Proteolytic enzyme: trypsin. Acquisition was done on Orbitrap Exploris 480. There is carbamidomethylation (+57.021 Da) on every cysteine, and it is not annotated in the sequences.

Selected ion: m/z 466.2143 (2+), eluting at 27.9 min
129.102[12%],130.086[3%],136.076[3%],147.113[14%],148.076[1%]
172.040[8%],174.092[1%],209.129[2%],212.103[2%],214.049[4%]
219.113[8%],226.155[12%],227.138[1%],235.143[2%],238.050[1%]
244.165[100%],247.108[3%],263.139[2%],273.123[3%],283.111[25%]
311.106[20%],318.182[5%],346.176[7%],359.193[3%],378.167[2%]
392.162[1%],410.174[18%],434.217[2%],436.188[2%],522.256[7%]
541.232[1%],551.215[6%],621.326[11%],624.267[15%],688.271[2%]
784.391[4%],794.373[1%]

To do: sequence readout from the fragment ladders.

Precursor neutral mass is 930.414 Da (m/z 466.2143, charge state 2+).

y series, read from the C-terminus, starting from water plus a proton (19.018):
y1 147.113: +128.095 = K
y2 244.165: +97.052 = P
y3 359.193: +115.028 = D
y4 522.256: +163.063 = Y
y5 621.326: +99.070 = V
y6 784.391: +163.065 = Y
Subtracting the last y ion from MH+: 147.03 = M(+15.99)

Reading the b ions from the N-terminus, with a proton (1.007) as the start:
b2 311.106: +310.099 = maybe M(+15.99) + Y; order not shown
b3 410.174: +99.068 = V
b5 688.271: +278.097 = maybe D + Y, or F + M; order not shown
Delta (MH+ - H2O - last b): 225.14 = maybe K + P; order not shown

The sequence assigned to this spectrum is M(ox)YVYDPK, and its computed mass is 930.416 Da.

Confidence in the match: almost certain
Matched peaks:
147.11,y1
244.17,y2
359.19,y3
522.26,y4
621.33,y5
784.39,y6
311.11,b2
410.17,b3
688.27,b5
129.10,y1-H2O
130.09,y1-NH3
226.16,y2-H2O
227.14,y2-NH3
247.11,b2-CH4SO
346.18,b3-CH4SO
392.16,b3-H2O
624.27,b5-CH4SO
283.11,a2
434.22,precursor-CH4SO++
235.14,internal-YV-CO
263.14,internal-YV
378.17,internal-VYD
541.23,internal-YVYD
136.08,immonium Y